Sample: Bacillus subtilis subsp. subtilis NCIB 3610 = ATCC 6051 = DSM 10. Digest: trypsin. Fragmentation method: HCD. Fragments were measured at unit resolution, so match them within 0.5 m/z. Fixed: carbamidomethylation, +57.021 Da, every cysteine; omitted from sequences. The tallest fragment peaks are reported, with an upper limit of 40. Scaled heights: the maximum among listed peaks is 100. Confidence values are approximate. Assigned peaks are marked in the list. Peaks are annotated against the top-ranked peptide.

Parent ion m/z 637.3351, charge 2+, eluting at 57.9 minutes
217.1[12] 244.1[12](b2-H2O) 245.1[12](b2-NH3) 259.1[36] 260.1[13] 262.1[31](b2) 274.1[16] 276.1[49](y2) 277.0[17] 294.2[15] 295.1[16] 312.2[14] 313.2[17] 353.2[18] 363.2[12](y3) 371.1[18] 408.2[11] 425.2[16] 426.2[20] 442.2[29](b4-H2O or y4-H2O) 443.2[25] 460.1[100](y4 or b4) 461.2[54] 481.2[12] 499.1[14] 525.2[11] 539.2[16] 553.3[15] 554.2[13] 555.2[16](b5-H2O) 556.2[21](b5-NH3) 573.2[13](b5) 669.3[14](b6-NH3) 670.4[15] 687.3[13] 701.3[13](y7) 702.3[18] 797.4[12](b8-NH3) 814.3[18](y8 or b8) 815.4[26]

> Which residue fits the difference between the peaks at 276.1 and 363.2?
Gap of 87.1 observed, consistent with residue mass 87.0 for serine (S).

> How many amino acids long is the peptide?
12 residues in total.

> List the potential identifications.
FNPTLLGAPSWA
How sure: firm
Lower-ranked matches: none in contention

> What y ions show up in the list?
y2, y3 and y7.